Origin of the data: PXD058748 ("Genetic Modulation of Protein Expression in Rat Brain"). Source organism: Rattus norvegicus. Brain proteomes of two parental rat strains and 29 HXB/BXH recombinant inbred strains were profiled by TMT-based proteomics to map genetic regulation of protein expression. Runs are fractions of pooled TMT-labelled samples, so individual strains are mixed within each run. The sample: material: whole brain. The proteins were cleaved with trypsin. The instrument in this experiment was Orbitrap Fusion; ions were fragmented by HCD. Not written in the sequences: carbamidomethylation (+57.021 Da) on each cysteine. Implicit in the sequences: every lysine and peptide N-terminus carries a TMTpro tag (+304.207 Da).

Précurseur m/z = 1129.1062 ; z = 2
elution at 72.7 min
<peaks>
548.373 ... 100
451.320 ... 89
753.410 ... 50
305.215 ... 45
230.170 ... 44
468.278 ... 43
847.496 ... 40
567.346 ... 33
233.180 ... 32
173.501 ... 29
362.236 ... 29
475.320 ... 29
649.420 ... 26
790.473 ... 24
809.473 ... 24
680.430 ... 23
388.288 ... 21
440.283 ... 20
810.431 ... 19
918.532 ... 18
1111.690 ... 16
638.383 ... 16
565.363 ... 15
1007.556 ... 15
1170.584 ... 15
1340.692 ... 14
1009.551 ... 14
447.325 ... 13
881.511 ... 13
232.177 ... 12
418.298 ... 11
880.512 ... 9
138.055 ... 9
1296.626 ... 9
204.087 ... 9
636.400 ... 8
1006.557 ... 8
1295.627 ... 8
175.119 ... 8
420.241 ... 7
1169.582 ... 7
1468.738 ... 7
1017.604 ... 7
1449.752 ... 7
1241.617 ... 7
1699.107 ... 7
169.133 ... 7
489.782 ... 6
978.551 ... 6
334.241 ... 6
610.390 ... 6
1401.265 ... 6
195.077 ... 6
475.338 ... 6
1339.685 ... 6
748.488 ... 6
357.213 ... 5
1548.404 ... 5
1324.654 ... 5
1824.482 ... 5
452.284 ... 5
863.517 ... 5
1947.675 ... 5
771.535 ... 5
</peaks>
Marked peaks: y1 = 451.320, y2 = 565.363, y3 = 636.400, y5 = 790.473, y6 = 847.496, y7 = 918.532, y8 = 1017.604, b1 = 468.278, b2 = 567.346, b3 = 680.430, b4 = 809.473, b5 = 880.512, b6 = 1009.551, b7 = 1169.582, b9 = 1339.685, a1 = 440.283, tag ion = 305.215
Interpretation: YVLEAECAVAGPGANK, 0.99
PTMs: only the fixed ones
Elemental formula: C87[13C]14H163N21[15N]4O30S
Calculated mass: 2256.2069 Da
Precursor mass error: -4.0 ppm
Share of listed intensity explained: 38%
Protein's organism: Rattus norvegicus
Order not fixed by the main ion series: P12-G13